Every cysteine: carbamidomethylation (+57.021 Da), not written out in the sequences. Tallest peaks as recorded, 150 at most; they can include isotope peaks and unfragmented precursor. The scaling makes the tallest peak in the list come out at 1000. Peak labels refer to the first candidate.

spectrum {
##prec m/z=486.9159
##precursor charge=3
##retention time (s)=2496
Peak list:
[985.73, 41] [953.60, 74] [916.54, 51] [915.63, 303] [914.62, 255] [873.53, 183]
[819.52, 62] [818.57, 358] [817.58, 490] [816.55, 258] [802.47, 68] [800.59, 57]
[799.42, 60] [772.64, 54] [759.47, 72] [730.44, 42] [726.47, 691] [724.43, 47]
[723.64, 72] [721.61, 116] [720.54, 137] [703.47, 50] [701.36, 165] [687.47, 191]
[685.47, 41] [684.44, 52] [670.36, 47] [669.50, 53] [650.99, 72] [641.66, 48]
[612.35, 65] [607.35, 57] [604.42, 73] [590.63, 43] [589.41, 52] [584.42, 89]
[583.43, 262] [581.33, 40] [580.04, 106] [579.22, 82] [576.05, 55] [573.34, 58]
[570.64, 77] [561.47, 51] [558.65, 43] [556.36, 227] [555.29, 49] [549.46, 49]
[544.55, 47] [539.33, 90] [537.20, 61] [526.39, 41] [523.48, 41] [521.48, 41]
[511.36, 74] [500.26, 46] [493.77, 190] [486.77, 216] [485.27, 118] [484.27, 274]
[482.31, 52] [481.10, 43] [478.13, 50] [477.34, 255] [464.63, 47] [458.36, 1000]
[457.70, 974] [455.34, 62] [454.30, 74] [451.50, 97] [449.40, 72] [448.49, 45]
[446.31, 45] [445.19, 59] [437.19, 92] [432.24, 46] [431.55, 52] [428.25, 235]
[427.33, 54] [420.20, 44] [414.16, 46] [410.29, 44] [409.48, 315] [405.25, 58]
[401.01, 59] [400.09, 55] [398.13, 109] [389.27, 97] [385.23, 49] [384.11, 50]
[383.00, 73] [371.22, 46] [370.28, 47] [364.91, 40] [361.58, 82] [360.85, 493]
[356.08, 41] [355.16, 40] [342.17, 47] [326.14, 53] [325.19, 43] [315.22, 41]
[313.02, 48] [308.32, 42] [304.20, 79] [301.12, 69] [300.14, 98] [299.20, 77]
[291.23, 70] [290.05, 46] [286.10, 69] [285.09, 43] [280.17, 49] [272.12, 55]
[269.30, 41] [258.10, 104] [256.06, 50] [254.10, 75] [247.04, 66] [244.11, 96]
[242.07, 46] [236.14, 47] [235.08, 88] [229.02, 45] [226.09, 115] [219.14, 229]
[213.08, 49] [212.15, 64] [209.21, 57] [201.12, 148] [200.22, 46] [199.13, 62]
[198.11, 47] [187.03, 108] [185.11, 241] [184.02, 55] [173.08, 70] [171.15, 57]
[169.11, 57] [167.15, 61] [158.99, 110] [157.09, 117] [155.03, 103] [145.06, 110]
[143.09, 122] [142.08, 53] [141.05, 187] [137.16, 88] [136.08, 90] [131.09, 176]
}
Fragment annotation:
mz,ion
185.11,y1
299.20,y2
398.13,y3
511.36,y4
612.35,y5
759.47,y6
816.55,y7
953.60,y8
477.34,y8 2+
458.36,y12 3+
158.99,b2
141.05,b2-H2O
131.09,a2
136.08,imm Y
Rank 1: SASPYHGFTIVNR[+10.0083]
Confidence in the match: strong, 90%
Alternative assignments: none found
PTMs: a heavy SILAC label on R13
Error: -2.2 ppm
Explained intensity: 17%
Cleavages seen: 10 of 12
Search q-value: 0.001
Source protein: mRNA-decapping enzyme 1A (DCP1A, Q9NPI6)
Taxon: Homo sapiens
Observed mass: 1457.726 Da
Order not shown by the fragments: S3-Y5

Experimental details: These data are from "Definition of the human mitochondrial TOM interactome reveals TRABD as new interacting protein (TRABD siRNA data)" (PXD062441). The origin of the sample is Homo sapiens. Experimental condition: strain: HEK293 Flp-In T-REx; material: whole cell lysate; medium: SILAC DMEM high glucose with 10% dialyzed FBS; time: 72 h after siRNA transfection; silac mix: TRABD siRNA versus non-targeting siRNA. The peptides result from digestion with trypsin. Instrument: Orbitrap Ascend; fragmentation: HCD. Fragment tolerance: 0.5 m/z.